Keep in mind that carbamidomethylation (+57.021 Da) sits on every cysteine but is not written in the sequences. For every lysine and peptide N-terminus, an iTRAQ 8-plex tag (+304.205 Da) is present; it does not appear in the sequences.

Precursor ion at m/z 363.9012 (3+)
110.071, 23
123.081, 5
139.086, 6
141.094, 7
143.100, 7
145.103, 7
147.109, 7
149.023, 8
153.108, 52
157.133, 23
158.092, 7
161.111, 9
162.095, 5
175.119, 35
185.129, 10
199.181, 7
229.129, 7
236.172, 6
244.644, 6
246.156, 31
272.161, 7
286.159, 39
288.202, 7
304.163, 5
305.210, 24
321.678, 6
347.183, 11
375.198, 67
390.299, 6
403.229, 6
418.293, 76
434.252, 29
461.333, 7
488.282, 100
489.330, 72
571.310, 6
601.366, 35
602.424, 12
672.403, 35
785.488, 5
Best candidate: LAILAER (prob. 0.65); alternatively LALLAER (prob. 0.30)
Observed mass: 1088.682 Da
Annotated peaks for the first candidate:
internal-AI-CO	157.133
y(1)-NH3	158.092
y(1)	175.119
internal-AI	185.129
y(4) 2+	244.644
y(2)	304.163
intact tag	305.210
y(3)	375.198
a(1)	390.299
b(1)	418.293
a(2)	461.333
y(4)	488.282
b(2)	489.330
y(5)	601.366
b(3)	602.424
y(6)	672.403

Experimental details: This one is from Phaeodactylum tricornutum. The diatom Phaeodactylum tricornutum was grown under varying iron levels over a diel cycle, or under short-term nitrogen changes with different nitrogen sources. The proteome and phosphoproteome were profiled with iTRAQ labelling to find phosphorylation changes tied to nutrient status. Sample details: material: cells. The sample was digested using trypsin. What were the spectra measured on? LTQ Orbitrap Velos.